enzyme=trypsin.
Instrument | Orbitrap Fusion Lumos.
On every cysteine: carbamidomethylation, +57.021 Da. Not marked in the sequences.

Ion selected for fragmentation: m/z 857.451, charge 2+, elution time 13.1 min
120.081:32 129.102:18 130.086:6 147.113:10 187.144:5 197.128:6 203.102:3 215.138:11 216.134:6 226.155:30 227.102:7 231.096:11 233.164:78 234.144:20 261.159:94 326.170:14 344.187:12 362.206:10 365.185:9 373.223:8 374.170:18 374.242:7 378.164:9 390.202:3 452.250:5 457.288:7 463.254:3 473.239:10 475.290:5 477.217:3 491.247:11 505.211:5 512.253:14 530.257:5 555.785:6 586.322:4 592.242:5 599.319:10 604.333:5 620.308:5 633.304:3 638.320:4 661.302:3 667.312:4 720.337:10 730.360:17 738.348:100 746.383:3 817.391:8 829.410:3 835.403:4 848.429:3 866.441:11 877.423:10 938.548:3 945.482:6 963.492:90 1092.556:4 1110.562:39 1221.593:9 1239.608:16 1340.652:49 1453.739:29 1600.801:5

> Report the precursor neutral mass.
Computed: 1712.887 Da. Method: (m/z − 1.00728) × 2.

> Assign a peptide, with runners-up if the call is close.
LFITEFPKPEFMSK [very high]

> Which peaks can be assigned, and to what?
147.113 → y1
234.144 → y2
365.185 → y3
512.253 → y4
738.348 → y6
866.441 → y7
963.492 → y8
1110.562 → y9
555.785 → y9++
1239.608 → y10
620.308 → y10++
1340.652 → y11
1453.739 → y12
1600.801 → y13
261.159 → b2
374.242 → b3
475.290 → b4
604.333 → b5
129.102 → y1-H2O
130.086 → y1-NH3
216.134 → y2-H2O
720.337 → y6-H2O
945.482 → y8-H2O
1092.556 → y9-H2O
1221.593 → y10-H2O
586.322 → b5-H2O
233.164 → a2
187.144 → IT-CO internal
197.128 → IT-H2O internal
203.102 → TE-CO internal
215.138 → IT internal
226.155 → PK internal
227.102 → PE internal
231.096 → TE internal
362.206 → FIT internal
373.223 → FPK internal
374.170 → EFP internal
378.164 → TEF internal
452.250 → PKPE internal
491.247 → FITE internal
505.211 → PEFM internal
592.242 → PEFMS internal
599.319 → PKPEF internal
730.360 → PKPEFM internal
120.081 → Imm-F